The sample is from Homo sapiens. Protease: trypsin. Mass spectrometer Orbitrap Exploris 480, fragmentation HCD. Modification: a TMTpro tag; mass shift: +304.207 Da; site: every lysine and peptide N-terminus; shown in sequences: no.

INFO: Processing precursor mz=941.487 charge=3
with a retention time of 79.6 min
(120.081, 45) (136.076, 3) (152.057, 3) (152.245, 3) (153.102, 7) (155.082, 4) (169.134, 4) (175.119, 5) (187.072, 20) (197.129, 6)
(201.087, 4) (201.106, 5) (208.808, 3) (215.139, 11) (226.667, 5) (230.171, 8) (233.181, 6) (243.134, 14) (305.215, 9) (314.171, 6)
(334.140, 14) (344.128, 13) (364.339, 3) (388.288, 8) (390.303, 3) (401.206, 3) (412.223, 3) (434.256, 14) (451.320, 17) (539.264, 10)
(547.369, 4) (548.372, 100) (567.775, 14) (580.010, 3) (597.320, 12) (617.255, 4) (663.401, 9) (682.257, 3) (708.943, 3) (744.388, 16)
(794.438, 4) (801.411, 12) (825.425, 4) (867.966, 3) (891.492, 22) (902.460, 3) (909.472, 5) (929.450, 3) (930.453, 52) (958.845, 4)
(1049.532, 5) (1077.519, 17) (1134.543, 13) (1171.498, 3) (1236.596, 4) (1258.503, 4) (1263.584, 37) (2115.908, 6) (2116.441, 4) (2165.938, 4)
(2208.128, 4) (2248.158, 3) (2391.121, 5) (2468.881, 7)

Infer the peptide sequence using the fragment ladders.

The 3+ precursor ion, m/z 941.487, has neutral mass 2821.439 Da.

y series, read from the C-terminus, beginning at water plus a proton (19.018):
y1 451.320: +432.302 = K(+304.21)
y2 548.372: +97.052 = P
y3 663.401: +115.029 = D
y4 794.438: +131.037 = M
y5 891.492: +97.054 = P
From the last y ion to the whole peptide (MH+): 1930.95 = an unassigned stretch

b-ion series, N-terminus onward, starting at 1.007 (a proton):
b1 434.256: +433.249 = E with the terminal +304.21
b2 597.320: +163.064 = Y
b3 744.388: +147.068 = F
b4 801.411: +57.023 = G
b5 930.453: +129.042 = E
b6 1077.519: +147.066 = F
b7 1134.543: +57.024 = G
b8 1263.584: +129.041 = E

From b 1263.584, y 891.492 and the neutral mass: 668.38 = an unassigned stretch

Partial sequence: EYFGEFGE(668.38 Da)PMDPK.

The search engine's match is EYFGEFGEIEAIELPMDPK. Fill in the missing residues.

The gap of 668.38 is IEAIEL, calculated 668.374.
The peptide's calculated mass is 2821.438 Da.

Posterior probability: 0.99
Interpreted peaks:
120.081: F immonium
136.076: Y immonium
187.072: int GE
201.087: int EA
215.139: int EI-28
243.134: int EI
305.215: cleaved tag
314.171: int IEA
334.140: int FGE
344.128: int PMD
434.256: b1
451.320: y1
548.372: y2
597.320: b2
663.401: y3
744.388: b3
794.438: y4
801.411: b4
891.492: y5
902.460: a5
930.453: b5
1049.532: a6
1077.519: b6
1134.543: b7
1263.584: b8
2208.128: y17-18